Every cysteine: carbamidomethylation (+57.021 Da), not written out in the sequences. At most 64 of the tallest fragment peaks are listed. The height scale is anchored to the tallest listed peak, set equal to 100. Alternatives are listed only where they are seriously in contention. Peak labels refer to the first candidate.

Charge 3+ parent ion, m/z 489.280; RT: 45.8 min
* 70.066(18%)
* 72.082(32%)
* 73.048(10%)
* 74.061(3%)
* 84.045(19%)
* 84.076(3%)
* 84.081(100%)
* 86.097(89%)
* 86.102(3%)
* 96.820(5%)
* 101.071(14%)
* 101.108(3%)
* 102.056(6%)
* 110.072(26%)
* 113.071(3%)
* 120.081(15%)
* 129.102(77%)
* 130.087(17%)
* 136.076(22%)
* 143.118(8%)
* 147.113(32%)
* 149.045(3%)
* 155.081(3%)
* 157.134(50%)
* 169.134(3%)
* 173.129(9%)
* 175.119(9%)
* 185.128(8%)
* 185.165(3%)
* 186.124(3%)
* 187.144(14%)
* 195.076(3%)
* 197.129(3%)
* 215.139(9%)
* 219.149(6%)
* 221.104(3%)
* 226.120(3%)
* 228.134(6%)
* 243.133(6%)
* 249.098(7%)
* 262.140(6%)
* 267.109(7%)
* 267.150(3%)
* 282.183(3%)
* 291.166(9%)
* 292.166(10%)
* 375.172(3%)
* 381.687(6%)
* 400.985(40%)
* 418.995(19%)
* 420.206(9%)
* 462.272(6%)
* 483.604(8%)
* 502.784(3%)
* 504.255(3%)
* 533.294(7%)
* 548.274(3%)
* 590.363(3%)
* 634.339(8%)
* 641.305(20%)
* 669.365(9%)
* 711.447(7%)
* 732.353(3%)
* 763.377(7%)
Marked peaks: 147.113 y(1), 74.061 y(1)(2+), 291.166 y(3), 420.206 y(4), 533.294 y(5), 267.150 y(5)(2+), 634.339 y(6), 763.377 y(7), 502.784 y(9)(2+), 669.365 y(12)(2+), 186.124 b(2), 462.272 b(4), 590.363 b(5), 129.102 y(1)-H2O, 130.087 y(1)-NH3, 282.183 b(3)-NH3, 101.108 a(1), 483.604 parent-NH3(3+), 84.045 Imm-E-H2O, 84.081 Imm-K-NH3, 86.097 Imm-L/I, 102.056 Imm-E, 136.076 Imm-Y
Best hit: KGIYKLETIEGSK - near certain
Modifications: none | Formula: C66H112N16O21 | Calculated mass: 1464.8188 Da | Share of listed intensity explained: 52% | From protein: Pyruvate dehydrogenase E1 component (aceE, P0AFG9) | Protein's organism: Escherichia coli

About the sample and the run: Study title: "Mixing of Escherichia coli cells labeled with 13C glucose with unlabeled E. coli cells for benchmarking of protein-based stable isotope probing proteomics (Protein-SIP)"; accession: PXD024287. The sample analysed here came from Escherichia coli. Conditions of this sample: strain: K-12; material: cell pellet; medium: M9 minimal medium with glucose. Digest: trypsin. Measured on Q Exactive Plus (HCD).